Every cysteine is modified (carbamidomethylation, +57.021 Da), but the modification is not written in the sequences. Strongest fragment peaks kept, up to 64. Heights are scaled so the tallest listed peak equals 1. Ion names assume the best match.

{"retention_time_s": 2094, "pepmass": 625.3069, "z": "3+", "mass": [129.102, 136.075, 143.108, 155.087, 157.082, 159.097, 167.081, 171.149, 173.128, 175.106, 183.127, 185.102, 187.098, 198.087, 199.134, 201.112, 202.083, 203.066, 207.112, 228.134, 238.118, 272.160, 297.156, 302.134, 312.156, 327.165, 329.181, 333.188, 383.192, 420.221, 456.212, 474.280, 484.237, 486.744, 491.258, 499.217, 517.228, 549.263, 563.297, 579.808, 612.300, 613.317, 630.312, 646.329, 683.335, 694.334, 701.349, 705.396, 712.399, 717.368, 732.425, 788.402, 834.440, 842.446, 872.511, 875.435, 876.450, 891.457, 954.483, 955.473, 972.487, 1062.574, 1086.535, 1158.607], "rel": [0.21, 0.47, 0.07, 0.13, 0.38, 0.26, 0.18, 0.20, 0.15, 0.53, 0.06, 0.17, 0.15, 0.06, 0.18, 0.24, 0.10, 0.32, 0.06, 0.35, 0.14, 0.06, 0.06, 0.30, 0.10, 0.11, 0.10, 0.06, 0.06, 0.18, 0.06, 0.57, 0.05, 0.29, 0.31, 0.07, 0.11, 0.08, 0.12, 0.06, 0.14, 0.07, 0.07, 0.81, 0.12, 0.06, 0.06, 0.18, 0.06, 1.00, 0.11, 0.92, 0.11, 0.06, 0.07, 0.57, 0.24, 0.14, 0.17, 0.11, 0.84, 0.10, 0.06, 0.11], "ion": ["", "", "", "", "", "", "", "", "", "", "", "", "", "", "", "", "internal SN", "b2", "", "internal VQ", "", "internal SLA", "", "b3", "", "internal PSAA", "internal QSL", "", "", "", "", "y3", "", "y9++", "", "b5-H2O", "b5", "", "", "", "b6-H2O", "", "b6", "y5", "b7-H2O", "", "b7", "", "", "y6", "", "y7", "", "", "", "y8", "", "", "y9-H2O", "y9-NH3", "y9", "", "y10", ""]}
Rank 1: SDVQSLASNPSAAGDWIR
Probability: 99%
Alternative assignments: none
Mods: none | Chemical formula: C79H124N24O29 | Share of listed intensity explained: 54% | Backbone bonds with an ion: 12 of 17 | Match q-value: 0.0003 | Precursor neutral mass: 1872.899 Da | Order taken from the database: S1-D2, Q4-S5, G14-D15, W16-R18

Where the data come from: Sample origin: Musa AAB Group. Conditions of this sample: material: fruit pulp; extract: phenol extraction, ammonium acetate precipitation, tryptic digest. Protease: trypsin. Spectra were acquired on Q Exactive.